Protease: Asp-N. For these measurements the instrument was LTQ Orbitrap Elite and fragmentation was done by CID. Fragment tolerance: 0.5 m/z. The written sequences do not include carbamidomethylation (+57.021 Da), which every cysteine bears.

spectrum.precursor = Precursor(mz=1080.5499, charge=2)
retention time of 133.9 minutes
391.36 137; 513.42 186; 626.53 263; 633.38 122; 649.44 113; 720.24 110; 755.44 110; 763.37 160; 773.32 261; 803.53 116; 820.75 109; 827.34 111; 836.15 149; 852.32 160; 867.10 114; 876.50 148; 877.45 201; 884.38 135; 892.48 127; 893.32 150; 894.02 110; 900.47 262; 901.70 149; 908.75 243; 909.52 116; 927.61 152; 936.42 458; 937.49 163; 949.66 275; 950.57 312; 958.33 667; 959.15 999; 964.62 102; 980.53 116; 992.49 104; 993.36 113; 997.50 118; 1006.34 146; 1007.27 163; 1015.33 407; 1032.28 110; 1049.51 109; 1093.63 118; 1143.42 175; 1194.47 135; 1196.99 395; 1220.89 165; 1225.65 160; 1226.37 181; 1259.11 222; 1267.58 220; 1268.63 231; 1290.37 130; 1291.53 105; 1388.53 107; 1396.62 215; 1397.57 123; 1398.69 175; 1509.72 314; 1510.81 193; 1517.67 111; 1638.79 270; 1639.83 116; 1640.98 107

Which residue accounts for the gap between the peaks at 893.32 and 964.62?
That is a gap of 71.30, so it matches alanine (A) (residue mass 71.04).

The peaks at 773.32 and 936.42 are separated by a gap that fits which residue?
The residue matching the gap of 163.10 is tyrosine (Y), residue mass 163.06.

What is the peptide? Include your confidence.
DKLGVLFYEMAELENYLI (0.98)

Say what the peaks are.
893.32 [y7] | 964.62 [y8] | 513.42 [b5] | 626.53 [b6] | 773.32 [b7] | 936.42 [b8] | 1267.58 [b11] | 1396.62 [b12] | 1509.72 [b13] | 1638.79 [b14] | 958.33 [b16++] | 1015.33 [b17++] | 633.38 [y5-H2O] | 1517.67 [y12-NH3] | 755.44 [b7-H2O] | 937.49 [b8 M+1] | 1397.57 [b12 M+1] | 1510.81 [b13 M+1] | 1639.83 [b14 M+1]